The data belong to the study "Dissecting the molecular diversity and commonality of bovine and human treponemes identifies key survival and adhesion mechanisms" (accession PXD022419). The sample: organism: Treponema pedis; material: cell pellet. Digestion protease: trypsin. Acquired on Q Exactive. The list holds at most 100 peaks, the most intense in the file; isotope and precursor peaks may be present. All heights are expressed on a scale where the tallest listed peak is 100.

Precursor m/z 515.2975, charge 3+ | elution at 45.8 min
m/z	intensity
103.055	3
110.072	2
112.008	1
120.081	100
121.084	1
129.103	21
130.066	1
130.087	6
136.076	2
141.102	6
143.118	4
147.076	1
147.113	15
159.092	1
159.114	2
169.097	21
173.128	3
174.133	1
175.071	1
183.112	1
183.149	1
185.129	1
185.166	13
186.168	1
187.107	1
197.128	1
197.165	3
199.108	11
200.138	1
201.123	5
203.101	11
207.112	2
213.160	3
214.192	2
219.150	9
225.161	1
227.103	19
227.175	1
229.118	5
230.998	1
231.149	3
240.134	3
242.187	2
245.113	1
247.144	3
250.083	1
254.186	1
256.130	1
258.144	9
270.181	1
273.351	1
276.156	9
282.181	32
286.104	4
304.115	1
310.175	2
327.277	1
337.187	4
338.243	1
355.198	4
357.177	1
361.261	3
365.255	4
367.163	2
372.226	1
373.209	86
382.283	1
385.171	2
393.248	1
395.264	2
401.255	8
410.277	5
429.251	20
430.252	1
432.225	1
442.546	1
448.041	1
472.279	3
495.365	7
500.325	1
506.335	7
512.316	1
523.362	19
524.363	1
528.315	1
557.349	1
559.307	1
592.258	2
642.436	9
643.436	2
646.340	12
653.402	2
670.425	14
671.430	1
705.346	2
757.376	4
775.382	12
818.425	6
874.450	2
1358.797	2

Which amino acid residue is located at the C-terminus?
K, that is, lysine.

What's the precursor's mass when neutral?
Using (m/z − 1.00728) × 3, the mass is 1542.871 Da.

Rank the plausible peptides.
KLPAIFVESSVPEK
Certainty: very strong, 99%

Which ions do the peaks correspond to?
120.081 imm F | 121.084 imm F iso1 | 129.103 y1-H2O | 130.066 y2-NH3++ | 130.087 y1-NH3 | 141.102 internal PA-CO | 147.076 internal SS-CO | 147.113 y1 | 169.097 internal PA | 175.071 internal SS | 185.129 internal AI | 187.107 y3++ | 197.128 b4-NH3++ | 199.108 internal PE-CO | 201.123 internal VE-CO | 214.192 a2 | 219.150 internal FV-CO | 225.161 b2-NH3 | 227.103 internal PE | 229.118 internal VE | 242.187 b2 | 247.144 internal FV | 258.144 y2-H2O | 276.156 y2 | 282.181 internal LPA | 286.104 internal ESS-H2O | 304.115 internal ESS | 355.198 y3-H2O | 373.209 y3 | 382.283 a4 | 393.248 b4-NH3 | 395.264 internal LPAI | 410.277 b4 | 429.251 internal PAIF | 430.252 internal PAIF iso1 | 472.279 y4 | 495.365 a5 | 506.335 b5-NH3 | 523.362 b5 | 524.363 b5 iso1 | 528.315 internal PAIFV | 559.307 y5 | 642.436 a6 | 643.436 a6 iso1 | 646.340 y6 | 653.402 b6-NH3 | 670.425 b6 | 671.430 b6 iso1 | 757.376 y7-H2O | 775.382 y7 | 874.450 y8
Likely also present: VIILC[+57.0215]MGPK/2 at m/z 515.79, with 213.160 b2 | 432.225 y4 | 592.258 y5 | 705.346 y6 | 818.425 y7